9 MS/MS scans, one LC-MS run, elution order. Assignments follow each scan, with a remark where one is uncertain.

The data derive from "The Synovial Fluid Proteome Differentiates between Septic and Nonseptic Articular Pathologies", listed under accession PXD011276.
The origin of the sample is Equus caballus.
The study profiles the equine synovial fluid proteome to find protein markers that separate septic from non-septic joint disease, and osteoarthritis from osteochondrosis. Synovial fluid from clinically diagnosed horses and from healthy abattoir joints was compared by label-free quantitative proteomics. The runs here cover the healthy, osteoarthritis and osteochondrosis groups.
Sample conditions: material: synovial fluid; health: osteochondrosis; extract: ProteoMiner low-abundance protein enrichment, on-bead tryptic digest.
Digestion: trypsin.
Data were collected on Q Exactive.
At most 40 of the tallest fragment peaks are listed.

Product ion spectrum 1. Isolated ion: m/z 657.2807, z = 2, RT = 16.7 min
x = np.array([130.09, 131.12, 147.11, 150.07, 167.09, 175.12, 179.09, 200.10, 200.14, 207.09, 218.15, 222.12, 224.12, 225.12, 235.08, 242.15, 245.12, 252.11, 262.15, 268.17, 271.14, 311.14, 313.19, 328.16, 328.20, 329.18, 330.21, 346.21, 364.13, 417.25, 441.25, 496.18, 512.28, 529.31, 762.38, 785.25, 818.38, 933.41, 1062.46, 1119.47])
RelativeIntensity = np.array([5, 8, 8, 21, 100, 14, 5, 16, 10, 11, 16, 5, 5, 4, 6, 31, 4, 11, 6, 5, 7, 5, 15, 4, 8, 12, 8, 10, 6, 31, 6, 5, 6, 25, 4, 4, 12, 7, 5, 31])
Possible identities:
1. (cam)-HGEDC(cam)EPAVSR: leaning
2. H(cam)GEDC(cam)EPAVSR: doubtful
The peaks do not settle the modification site.
Taxon: Equus caballus | Precursor neutral mass: 1312.547 Da
Peak labels (first sequence): 167.09: a1 | 175.12: y1 | 224.12: a2 | 245.12: y2-17 | 252.11: b2 | 262.15: y2 | 268.17: PAV internal | 496.18: b4 | 512.28: y5-17 | 529.31: y5 | 785.25: b6 | 818.38: y7 | 933.41: y8 | 1062.46: y9 | 1119.47: y10

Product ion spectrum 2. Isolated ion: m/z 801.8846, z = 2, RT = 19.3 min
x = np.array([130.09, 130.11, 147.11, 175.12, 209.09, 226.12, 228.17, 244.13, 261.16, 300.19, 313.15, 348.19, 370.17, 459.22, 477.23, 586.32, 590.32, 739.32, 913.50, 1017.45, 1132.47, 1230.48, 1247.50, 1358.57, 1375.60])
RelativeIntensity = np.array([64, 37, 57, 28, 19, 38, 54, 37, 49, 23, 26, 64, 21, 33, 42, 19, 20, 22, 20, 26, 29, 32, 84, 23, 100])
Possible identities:
1. VKKDDEEFIESNK + a sodium ion in place of a proton (+21.982 Da) (site open): fairly confident
Taxon: Equus caballus | Precursor neutral mass: 1601.755 Da
Peak labels: 130.09: y1-17 | 147.11: y1 | 228.17: b2 | 244.13: y2-17 | 261.16: y2 | 348.19: y3 | 459.22: y4-18 | 477.23: y4 | 586.32: b5 | 590.32: y5 | 1017.45: y8 | 1132.47: y9 | 1230.48: y10-17 | 1247.50: y10 | 1358.57: y11-17 | 1375.60: y11

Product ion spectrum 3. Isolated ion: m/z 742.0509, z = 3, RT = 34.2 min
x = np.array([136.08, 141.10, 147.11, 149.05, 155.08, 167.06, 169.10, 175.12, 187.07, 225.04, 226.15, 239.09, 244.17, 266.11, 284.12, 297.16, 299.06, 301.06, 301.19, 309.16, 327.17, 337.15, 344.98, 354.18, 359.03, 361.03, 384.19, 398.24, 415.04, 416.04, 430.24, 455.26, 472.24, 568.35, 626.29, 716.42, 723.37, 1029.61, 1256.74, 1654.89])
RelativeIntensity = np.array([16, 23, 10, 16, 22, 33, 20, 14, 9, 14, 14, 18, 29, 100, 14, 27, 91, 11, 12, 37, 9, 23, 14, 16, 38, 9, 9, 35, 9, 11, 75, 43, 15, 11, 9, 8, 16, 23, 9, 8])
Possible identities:
1. EGPAQSPGEDARPGPPLLGPGPK: confident
Mods: none | Bond coverage: 11 of 22 | Taxon: Equus caballus | Precursor neutral mass: 2223.131 Da | Order not shown by the fragments: E1-G2, A4-S6, P7-D10, A11-R12, P13-L17
Peak labels: 147.11: y1 | 187.07: b2 | 226.15: y2-18 | 244.17: y2 | 266.11: b3-18 | 284.12: b3 | 297.16: PAQ internal | 301.19: y3 | 309.16: GPGP internal | 337.15: b4-18 | 354.18: GPAQ internal | 384.19: PAQS internal | 398.24: y4 | 455.26: y5 | 568.35: y6 | 626.29: PGEDAR internal | 1029.61: y11 | 1256.74: y13 | 1654.89: y17

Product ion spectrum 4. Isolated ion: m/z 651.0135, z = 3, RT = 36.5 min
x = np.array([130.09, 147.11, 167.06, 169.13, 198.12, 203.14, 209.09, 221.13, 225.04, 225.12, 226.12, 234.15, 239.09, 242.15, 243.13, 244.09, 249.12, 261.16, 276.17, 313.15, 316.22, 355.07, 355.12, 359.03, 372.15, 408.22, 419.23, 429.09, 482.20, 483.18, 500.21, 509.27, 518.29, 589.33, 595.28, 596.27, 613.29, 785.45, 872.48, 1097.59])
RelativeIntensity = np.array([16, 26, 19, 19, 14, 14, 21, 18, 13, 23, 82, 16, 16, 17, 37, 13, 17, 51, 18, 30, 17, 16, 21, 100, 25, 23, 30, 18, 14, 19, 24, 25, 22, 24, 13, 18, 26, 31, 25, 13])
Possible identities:
1. QDQQIIQPQSPVAVGQSK: confident
Mods: none | Bond coverage: 12 of 17 | Taxon: Equus caballus | Precursor neutral mass: 1950.019 Da | Order not shown by the fragments: Q1-D2, I6-Q7, P8-Q9, P11-V12, G15-Q16
Peak labels: 130.09: y1-17 | 147.11: y1 | 234.15: y2 | 244.09: b2 | 313.15: PQS internal | 355.12: b3-17 | 372.15: b3 | 419.23: y4 | 482.20: b4-18 | 483.18: b4-17 | 500.21: b4 | 509.27: PQSPV internal | 518.29: y5 | 589.33: y6 | 595.28: b5-18 | 596.27: b5-17 | 613.29: b5 | 785.45: y8 | 872.48: y9 | 1097.59: y11

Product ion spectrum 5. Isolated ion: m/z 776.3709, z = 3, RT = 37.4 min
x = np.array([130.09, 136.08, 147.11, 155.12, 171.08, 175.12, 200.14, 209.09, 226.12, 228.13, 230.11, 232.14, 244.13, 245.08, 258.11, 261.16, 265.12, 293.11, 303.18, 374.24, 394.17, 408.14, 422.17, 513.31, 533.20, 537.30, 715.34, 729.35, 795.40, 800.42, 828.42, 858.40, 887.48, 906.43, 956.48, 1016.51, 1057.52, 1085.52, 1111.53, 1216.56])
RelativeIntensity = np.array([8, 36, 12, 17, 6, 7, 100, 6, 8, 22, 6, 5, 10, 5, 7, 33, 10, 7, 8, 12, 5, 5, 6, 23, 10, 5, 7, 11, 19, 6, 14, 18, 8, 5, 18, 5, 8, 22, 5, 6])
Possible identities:
1. (cam)-AVSDRELQEMSTQGSNYINK: leaning
Precursor neutral mass: 2326.091 Da
Peak labels: 130.09: y1-17 | 136.08: imm Y | 147.11: y1 | 200.14: a2 | 228.13: b2 | 230.11: TQ internal | 244.13: y2-17 | 258.11: QE internal | 261.16: y2 | 374.24: y3 | 422.17: GSNY internal | 537.30: y4 | 715.34: b6 | 795.40: y7 | 800.42: a7 | 828.42: b7 | 906.43: y8-17 | 956.48: b8 | 1057.52: a9 | 1085.52: b9 | 1111.53: y10 | 1216.56: b10

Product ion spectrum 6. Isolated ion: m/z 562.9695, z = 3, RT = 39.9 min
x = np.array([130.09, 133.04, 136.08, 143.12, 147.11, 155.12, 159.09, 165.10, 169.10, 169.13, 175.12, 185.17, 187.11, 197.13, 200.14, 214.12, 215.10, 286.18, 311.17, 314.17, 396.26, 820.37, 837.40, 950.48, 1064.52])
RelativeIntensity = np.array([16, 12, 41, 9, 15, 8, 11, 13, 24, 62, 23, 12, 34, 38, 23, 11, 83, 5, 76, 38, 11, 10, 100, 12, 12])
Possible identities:
1. VDVLPVNLPGEH(cam)GQR: doubtful
2. VDVLPVNLPGE(cam)HGQR: doubtful
The peaks do not settle the modification site.
Precursor neutral mass: 1685.887 Da
Peak labels (first sequence): 169.13: PV-28 internal | 175.12: y1 | 187.11: a2 | 197.13: PV internal | 214.12: VN internal | 215.10: b2 | 286.18: a3 | 311.17: PVN internal | 314.17: b3 | 820.37: y7-17 | 837.40: y7 | 950.48: y8 | 1064.52: y9

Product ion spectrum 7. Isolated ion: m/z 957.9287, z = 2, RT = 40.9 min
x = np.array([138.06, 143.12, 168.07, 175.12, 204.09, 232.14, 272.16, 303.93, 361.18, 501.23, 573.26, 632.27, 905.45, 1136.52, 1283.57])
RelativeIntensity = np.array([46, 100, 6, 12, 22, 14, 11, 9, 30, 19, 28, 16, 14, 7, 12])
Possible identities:
1. (cam)-ITDNMFC(cam)AGFKPDEGR: leaning
Precursor neutral mass: 1913.843 Da
Peak labels: 143.12: a1 | 175.12: y1 | 232.14: y2 | 272.16: b2 | 361.18: y3 | 501.23: b4 | 573.26: y5 | 632.27: b5 | 905.45: y8 | 1136.52: y10 | 1283.57: y11

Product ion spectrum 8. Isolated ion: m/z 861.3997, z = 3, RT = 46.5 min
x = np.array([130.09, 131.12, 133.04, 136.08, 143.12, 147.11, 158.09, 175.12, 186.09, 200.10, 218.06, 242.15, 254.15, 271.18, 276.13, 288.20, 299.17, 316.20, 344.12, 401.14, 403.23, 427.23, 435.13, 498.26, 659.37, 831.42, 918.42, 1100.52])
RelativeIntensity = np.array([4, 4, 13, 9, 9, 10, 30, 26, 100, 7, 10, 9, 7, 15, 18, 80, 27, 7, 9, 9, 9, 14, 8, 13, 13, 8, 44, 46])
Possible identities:
1. (cam)-AGLQAFFQVQDC(cam)NKPSSEDDIR: tentative
Precursor neutral mass: 2581.177 Da
Peak labels: 133.04: imm C(cam) | 158.09: a2 | 175.12: y1 | 186.09: b2 | 200.10: QA internal | 242.15: LQ internal | 271.18: a3 | 276.13: FQ internal | 288.20: y2 | 299.17: b3 | 403.23: y3 | 427.23: b4 | 498.26: b5 | 918.42: y8

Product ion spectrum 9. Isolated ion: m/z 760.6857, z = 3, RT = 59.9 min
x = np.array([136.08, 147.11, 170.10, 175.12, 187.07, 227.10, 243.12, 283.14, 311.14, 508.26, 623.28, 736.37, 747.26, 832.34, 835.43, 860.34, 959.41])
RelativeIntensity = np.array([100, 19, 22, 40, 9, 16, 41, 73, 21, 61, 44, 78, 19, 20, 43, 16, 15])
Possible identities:
1. FYEGPELVADSNVVLDTTMR with an aluminium ion in place of three protons (+23.958 Da) (unlocalised): tentative
Precursor neutral mass: 2279.035 Da
Peak labels: 136.08: imm Y | 175.12: y1 | 187.07: AD internal | 227.10: PE internal | 283.14: a2 | 311.14: b2 | 508.26: y4 | 623.28: y5 | 736.37: y6 | 747.26: b6 | 832.34: a7 | 835.43: y7 | 860.34: b7 | 959.41: b8